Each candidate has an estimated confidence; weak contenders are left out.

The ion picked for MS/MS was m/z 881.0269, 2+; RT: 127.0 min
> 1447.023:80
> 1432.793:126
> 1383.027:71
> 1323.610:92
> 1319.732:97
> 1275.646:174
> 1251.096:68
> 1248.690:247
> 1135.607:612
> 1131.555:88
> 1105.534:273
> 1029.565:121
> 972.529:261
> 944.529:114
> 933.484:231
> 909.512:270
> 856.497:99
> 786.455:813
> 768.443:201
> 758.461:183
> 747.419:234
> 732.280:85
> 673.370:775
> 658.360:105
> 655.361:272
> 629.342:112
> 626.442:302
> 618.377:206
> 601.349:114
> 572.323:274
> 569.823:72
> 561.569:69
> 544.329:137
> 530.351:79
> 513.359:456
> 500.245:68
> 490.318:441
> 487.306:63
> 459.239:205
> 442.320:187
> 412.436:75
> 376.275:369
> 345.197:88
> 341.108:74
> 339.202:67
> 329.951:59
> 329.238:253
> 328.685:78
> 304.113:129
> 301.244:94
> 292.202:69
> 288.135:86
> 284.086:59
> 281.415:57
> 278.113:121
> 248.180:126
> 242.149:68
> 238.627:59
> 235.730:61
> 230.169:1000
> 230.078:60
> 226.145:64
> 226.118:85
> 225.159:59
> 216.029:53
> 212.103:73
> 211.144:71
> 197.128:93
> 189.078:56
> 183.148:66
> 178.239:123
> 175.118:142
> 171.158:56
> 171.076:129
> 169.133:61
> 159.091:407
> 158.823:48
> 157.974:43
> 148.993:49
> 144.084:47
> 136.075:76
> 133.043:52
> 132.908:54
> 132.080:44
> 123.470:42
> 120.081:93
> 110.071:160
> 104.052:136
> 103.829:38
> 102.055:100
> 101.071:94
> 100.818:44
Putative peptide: (+229.16)-VLALPEPSPAAPTLR, 90%
Monoisotopic mass: 1760.0399 Da
Mass error: -0.4 ppm
Matched intensity: 26%
Bonds covered: 6 of 14
Protein: Plectin (PYGM, A0ABI7VTX6)
Taxon: Felis catus
Measured neutral mass: 1760.039 Da
Order not shown by the fragments: P5-E6, P7-L14
Fragment annotation: 175.118 (y1+) | 909.512 (y9+) | 1135.607 (y11+) | 1248.690 (y12+) | 1319.732 (y13+) | 329.238 (b1+) | 442.320 (b2+) | 513.359 (b3+) | 626.442 (b4+) | 301.244 (a1+) | 102.055 (imm E) | 230.169 (intact tag)
Likely interfering peptide: (+229.16)-DNLTLWTSDMQGDGEEQNK(+229.16) [z=3] - 376.275 (y1+) | 459.239 (b2+) | 490.318 (y2+) | 572.323 (b3+) | 618.377 (y3+) | 673.370 (b4+) | 747.419 (y4+) | 786.455 (b5+) | 933.484 (y6+) | 972.529 (b6+) | 1105.534 (y8+) | 1275.646 (b9+)

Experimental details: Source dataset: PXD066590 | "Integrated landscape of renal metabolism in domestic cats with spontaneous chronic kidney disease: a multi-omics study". The sample derives from Felis catus. Protease: trypsin. MS instrument: Orbitrap Fusion Lumos.